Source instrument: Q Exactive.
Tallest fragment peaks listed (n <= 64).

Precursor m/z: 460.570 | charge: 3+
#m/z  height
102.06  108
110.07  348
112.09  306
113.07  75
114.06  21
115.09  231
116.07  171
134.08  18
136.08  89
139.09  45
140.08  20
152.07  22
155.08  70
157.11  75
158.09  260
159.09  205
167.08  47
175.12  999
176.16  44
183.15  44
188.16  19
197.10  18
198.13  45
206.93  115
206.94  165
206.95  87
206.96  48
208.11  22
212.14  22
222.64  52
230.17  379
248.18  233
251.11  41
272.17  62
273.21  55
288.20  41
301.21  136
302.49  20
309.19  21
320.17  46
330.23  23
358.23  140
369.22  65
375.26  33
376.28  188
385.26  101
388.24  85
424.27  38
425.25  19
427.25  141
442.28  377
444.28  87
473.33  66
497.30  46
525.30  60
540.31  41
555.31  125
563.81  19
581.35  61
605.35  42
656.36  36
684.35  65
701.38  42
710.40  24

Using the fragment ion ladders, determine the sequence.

A precursor at m/z 460.570 with charge 3+ means a neutral mass of 1378.688 Da.

y-ion ladder, read starting at the C-terminus, from H2O plus a proton (19.018):
y1 175.12: +156.10 = R
y2 288.20: +113.08 = L/I
y3 385.26: +97.06 = P
y4 442.28: +57.02 = G
Gap between the last y ion and the whole peptide (MH+): 937.42 = a gap that this step does not resolve

We read the b series from the N-terminus, starting from a proton (1.007):
b1 301.21: +300.20 = A with the terminal +229.16
b2 358.23: +57.02 = G

The complement of y 442.28 lies 580.19 from b 358.23: a gap that this step does not resolve

Reading, N- to C-terminus: (tmt)-AG(580.19 Da)GPLR (unresolved stretches are given as masses). L stands for leucine or isoleucine, which have the same mass.

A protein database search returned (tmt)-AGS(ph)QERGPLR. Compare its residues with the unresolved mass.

580.19: S(ph)QER, 580.201 by calculation
Peptide mass: 1378.692 Da (calculated).

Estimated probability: 99%
Interpreted peaks: imm. E 102.06; imm. R-NH3 112.09; y1-H2O 157.11; y1-NH3 158.09; y1 175.12; cleaved tag 230.17; a1 273.21; y2 288.20; b1 301.21; a2 330.23; b2 358.23; y3 385.26; y4-H2O 424.27; y4-NH3 425.25; b3-H3PO4 427.25; y4 442.28; b4-H3PO4 555.31; y5-NH3 581.35; b5-H3PO4 684.35; y6-NH3 710.40